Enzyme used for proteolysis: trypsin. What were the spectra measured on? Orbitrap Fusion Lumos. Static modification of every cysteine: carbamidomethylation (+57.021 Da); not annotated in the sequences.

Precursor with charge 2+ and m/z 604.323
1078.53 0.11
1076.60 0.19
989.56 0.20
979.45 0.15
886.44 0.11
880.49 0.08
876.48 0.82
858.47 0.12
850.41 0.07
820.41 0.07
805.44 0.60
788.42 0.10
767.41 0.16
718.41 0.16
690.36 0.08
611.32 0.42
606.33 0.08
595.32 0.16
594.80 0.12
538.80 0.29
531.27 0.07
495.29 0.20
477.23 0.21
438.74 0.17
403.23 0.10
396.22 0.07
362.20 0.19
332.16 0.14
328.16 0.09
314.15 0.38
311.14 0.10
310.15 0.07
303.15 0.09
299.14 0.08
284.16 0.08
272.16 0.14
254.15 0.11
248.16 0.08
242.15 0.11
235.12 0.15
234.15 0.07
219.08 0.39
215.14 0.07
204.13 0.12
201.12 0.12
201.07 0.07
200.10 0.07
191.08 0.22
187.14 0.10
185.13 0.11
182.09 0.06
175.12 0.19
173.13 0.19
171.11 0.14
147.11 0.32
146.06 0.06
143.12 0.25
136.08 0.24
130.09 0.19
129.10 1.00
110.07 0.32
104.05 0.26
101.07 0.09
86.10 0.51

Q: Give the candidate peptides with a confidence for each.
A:
- MSIASLKDNTK: confident

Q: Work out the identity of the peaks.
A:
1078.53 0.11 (?)
1076.60 0.19 (y10)
989.56 0.20 (y9)
979.45 0.15 (?)
886.44 0.11 (?)
880.49 0.08 (?)
876.48 0.82 (y8)
858.47 0.12 (y8-18)
850.41 0.07 (?)
820.41 0.07 (?)
805.44 0.60 (y7)
788.42 0.10 (y7-17)
767.41 0.16 (?)
718.41 0.16 (y6)
690.36 0.08 (?)
611.32 0.42 (?)
606.33 0.08 (?)
595.32 0.16 (precursor-18(2+))
594.80 0.12 (?)
538.80 0.29 (y10(2+))
531.27 0.07 (b10(2+))
495.29 0.20 (y9(2+))
477.23 0.21 (y4)
438.74 0.17 (y8(2+))
403.23 0.10 (y7(2+))
396.22 0.07 (?)
362.20 0.19 (y3)
332.16 0.14 (b3)
328.16 0.09 (?)
314.15 0.38 (b3-18)
311.14 0.10 (?)
310.15 0.07 (?)
303.15 0.09 (?)
299.14 0.08 (?)
284.16 0.08 (?)
272.16 0.14 (internal SIA)
254.15 0.11 (internal SIA-18)
248.16 0.08 (y2)
242.15 0.11 (?)
235.12 0.15 (?)
234.15 0.07 (?)
219.08 0.39 (b2)
215.14 0.07 (?)
204.13 0.12 (?)
201.12 0.12 (internal SI)
201.07 0.07 (b2-18)
200.10 0.07 (?)
191.08 0.22 (a2)
187.14 0.10 (?)
185.13 0.11 (internal IA)
182.09 0.06 (?)
175.12 0.19 (?)
173.13 0.19 (internal SI-28)
171.11 0.14 (?)
147.11 0.32 (y1)
146.06 0.06 (?)
143.12 0.25 (?)
136.08 0.24 (?)
130.09 0.19 (y1-17)
129.10 1.00 (y1-18)
110.07 0.32 (?)
104.05 0.26 (immonium M)
101.07 0.09 (?)
86.10 0.51 (immonium L/I)

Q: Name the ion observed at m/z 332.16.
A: Assignment for m/z 332.16: b3, i.e. the first 3 residues (MSI), charge 1+.

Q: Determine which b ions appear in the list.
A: b2, b3 and b10.